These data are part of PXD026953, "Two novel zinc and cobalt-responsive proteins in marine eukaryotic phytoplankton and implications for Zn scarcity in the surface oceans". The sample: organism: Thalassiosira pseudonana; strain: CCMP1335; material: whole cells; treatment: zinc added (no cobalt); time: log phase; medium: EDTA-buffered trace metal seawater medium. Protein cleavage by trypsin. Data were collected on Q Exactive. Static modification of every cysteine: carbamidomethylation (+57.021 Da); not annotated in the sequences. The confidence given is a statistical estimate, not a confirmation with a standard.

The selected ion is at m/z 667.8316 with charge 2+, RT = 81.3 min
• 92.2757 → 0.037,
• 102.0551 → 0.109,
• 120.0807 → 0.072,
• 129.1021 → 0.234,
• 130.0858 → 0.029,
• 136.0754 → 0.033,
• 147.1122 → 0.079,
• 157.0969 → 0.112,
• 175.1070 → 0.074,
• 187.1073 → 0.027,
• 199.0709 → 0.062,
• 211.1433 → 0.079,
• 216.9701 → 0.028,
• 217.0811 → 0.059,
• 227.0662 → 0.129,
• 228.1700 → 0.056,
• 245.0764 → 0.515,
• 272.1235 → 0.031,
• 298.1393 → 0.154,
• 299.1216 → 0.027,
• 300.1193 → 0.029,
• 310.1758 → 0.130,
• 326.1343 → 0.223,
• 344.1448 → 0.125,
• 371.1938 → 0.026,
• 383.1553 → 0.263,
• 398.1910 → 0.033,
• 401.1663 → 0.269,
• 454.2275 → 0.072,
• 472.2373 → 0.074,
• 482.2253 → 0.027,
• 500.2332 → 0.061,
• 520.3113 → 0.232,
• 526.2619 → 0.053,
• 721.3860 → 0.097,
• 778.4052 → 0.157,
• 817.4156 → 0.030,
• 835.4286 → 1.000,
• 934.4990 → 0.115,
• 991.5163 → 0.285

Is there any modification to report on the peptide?
No.

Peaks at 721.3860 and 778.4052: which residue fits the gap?
The interval measures 57.0192 and matches glycine (G), residue mass 57.0215.

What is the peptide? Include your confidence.
EDVGVGGGGSPLYK
Posterior probability: 0.99

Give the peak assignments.
147.1122 = y1; 310.1758 = y2; 520.3113 = y4; 721.3860 = y7; 778.4052 = y8; 835.4286 = y9; 934.4990 = y10; 991.5163 = y11; 245.0764 = b2; 344.1448 = b3; 401.1663 = b4; 500.2332 = b5; 129.1021 = y1-H2O; 130.0858 = y1-NH3; 817.4156 = y9-H2O; 227.0662 = b2-H2O; 326.1343 = b3-H2O; 383.1553 = b4-H2O; 482.2253 = b5-H2O; 102.0551 = a1; 217.0811 = a2; 472.2373 = a5; 157.0969 = int VG; 211.1433 = int PL; 272.1235 = int DVG; 371.1938 = int DVGV; 136.0754 = Y immonium

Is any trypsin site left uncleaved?
Zero missed sites.

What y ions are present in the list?
y1, y2, y4, y7, y8, y9, y10 and y11.

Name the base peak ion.
At m/z 835.4286: y9, corresponding to the last 9 residues (GGGGSPLYK), charge 1+.